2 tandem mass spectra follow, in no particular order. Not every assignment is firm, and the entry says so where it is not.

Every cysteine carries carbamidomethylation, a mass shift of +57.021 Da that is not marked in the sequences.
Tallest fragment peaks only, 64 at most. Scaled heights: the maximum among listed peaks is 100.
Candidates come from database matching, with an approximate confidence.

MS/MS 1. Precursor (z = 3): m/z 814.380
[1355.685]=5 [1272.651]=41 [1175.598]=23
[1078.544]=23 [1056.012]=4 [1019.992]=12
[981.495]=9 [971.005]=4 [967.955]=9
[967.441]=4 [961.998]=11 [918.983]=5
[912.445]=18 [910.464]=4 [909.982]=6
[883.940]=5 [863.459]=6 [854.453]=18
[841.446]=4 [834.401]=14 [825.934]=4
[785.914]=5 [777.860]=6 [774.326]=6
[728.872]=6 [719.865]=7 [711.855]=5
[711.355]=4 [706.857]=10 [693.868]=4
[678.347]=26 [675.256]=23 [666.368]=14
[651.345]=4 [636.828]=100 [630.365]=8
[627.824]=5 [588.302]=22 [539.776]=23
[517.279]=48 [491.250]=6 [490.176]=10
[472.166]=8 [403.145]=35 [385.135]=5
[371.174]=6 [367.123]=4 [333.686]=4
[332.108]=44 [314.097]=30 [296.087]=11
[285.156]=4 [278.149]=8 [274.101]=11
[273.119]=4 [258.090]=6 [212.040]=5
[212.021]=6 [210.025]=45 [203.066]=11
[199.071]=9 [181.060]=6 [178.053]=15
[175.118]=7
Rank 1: [Acetyl]-SSDASQGVITT[Phospho]PPPPSMPHKER - near certain, 98%
Source protein: Gamma-adducin (ADD3, Q9UEY8) | Residues: 2-23 | Protein's organism: Homo sapiens
Ion assignments: 175.118: y1+; 666.368: y5+; 333.686: y5++; 981.495: y8+; 491.250: y8++; 1078.544: y9+; 539.776: y9++; 1175.598: y10+; 588.302: y10++; 1272.651: y11+; 636.828: y11++; 777.860: y13++; 834.401: y14++; 883.940: y15++; 912.445: y16++; 1019.992: y18++; 332.108: b3+; 403.145: b4+; 490.176: b5+; 675.256: b7+; 774.326: b8+; 627.824: y11-H2O++; 1355.685: y12-H3PO4+; 678.347: y12-H3PO4++; 728.872: y13-H3PO4++; 863.459: y16-H3PO4++; 967.955: y17-NH3++; 971.005: y18-H3PO4++; 199.071: b2-H2O+; 314.097: b3-H2O+; 385.135: b4-H2O+; 472.166: b5-H2O+; 203.066: internal SD; 273.119: internal SQG; 274.101: internal SDA; 285.156: internal QGV

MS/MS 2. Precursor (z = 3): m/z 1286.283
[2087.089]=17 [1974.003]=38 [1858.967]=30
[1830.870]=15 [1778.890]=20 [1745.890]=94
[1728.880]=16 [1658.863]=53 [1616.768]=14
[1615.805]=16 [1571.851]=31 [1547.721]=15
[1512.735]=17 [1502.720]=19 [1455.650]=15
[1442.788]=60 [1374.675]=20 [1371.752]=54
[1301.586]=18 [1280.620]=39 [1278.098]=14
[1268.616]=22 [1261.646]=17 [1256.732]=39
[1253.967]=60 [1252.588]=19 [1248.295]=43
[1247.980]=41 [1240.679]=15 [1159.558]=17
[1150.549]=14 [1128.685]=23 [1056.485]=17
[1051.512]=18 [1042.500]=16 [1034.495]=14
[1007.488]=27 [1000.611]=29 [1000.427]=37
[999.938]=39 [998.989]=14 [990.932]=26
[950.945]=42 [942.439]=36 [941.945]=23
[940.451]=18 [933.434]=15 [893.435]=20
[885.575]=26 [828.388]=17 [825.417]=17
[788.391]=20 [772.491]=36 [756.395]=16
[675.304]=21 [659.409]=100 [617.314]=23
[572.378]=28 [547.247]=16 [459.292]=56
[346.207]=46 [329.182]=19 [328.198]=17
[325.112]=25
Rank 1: ENKDRLSDSTTGADS[Phospho]LLDISSEADQQDLLSLLQAK - long shot, 30% or ENKDRLS[Phospho]DSTTGADSLLDISSEADQQDLLSLLQAK - long shot, 25% or ENKDRLSDS[Phospho]TTGADSLLDISSEADQQDLLSLLQAK - long shot, 25% or ENKDRLSDST[Phospho]TGADSLLDISSEADQQDLLSLLQAK - long shot, 10%
Source protein: Ankycorbin (RAI14, Q9P0K7) | Residues: 321-355 | Protein's organism: Homo sapiens
Ion assignments (top candidate): 346.207: y3+; 459.292: y4+; 572.378: y5+; 659.409: y6+; 772.491: y7+; 885.575: y8+; 1000.611: y9+; 1128.685: y10+; 1256.732: y11+; 1371.752: y12+; 1442.788: y13+; 1571.851: y14+; 1658.863: y15+; 1745.890: y16+; 1858.967: y17+; 1974.003: y18+; 2087.089: y19+; 756.395: b6+; 942.439: b17++; 999.938: b18++; 1056.485: b19++; 328.198: y3-H2O+; 329.182: y3-NH3+; 1728.880: y16-NH3+; 1268.616: y23-NH3++; 825.417: b7-H2O+; 940.451: b8-H2O+; 893.435: b17-H3PO4++; 933.434: b17-H2O++; 950.945: b18-H3PO4++; 990.932: b18-H2O++; 1007.488: b19-H3PO4++; 1280.620: prec-NH3+++; 1000.427: b18++ isotope

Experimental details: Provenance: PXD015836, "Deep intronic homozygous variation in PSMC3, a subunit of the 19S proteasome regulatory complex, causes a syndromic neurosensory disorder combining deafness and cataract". Species of origin: Homo sapiens. The sample: material: skin fibroblasts. Instrument used: Q Exactive.